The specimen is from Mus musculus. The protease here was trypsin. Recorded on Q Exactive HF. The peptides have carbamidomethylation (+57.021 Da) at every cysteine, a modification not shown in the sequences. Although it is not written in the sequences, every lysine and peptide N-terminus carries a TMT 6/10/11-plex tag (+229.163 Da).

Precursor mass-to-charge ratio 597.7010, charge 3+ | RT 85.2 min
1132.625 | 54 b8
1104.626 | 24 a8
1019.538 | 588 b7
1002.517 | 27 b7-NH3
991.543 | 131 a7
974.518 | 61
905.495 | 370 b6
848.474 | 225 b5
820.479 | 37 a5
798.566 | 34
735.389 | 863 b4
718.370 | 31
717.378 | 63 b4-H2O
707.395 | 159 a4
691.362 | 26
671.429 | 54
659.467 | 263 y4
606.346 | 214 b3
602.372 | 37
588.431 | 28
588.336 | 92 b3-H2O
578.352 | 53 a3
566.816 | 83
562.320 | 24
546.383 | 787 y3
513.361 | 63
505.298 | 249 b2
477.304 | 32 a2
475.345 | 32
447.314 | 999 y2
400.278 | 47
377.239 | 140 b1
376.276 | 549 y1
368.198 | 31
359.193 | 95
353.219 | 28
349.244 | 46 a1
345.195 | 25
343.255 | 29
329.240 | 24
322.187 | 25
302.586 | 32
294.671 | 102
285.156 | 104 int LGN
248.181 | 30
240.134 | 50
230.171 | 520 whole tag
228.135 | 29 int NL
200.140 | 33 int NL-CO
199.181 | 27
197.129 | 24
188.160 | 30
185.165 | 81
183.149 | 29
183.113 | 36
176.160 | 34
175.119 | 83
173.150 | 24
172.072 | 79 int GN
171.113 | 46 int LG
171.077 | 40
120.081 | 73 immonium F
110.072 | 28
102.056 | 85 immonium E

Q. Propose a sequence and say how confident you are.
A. FQTELGNLLVAK 99%

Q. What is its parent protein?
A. Guanylate-binding protein 2 (Gbp2, Q9Z0E6), residues 378 to 389.

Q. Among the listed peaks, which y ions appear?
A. y1, y2, y3 and y4.